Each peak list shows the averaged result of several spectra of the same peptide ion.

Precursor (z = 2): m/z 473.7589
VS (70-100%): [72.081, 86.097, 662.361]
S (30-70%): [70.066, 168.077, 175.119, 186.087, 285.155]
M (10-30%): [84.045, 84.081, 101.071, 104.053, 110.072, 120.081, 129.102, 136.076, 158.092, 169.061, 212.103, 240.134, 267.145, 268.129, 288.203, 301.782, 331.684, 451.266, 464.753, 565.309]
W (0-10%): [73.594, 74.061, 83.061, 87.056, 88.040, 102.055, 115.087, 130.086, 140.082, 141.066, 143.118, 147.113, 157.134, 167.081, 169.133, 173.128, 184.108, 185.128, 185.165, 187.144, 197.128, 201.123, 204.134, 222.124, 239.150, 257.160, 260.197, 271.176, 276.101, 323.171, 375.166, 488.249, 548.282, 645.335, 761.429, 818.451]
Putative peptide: QGVPNYLR
Match confidence: very high, 99%
Modifications: none; Calculated monoisotopic mass: 945.5032 Da; Cleavages seen: 7 of 7; Source protein: Phosphoenolpyruvate carboxylase (ppc, P00864); Residues whose order the peaks leave open: none
Matched peaks: 662.361: y5, 72.081: V immonium, 86.097: L/I immonium, 70.066: P immonium, 168.077: b2-H2O, 175.119: y1, 186.087: b2, 285.155: b3, 331.684: y5^2, 268.129: b3-NH3, 565.309: y4, 267.145: b3-H2O, 84.045: Q-NH3 immonium, 464.753: precursor-H2O^2, 136.076: Y immonium, 212.103: int. PN, 101.071: a1, 451.266: y3, 158.092: a2, 288.203: y2, 169.061: b2-NH3, 375.166: int. PNY, 169.133: int. VP-CO, 645.335: y5-NH3, 323.171: y5-NH3^2, 488.249: int. PNYL, 197.128: int. VP, 761.429: y6, 548.282: y4-NH3, 257.160: a3, 87.056: N immonium, 271.176: y2-NH3, 184.108: int. PN-CO, 818.451: y7

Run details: The biological material was derived from Escherichia coli. Ions fragmented via HCD.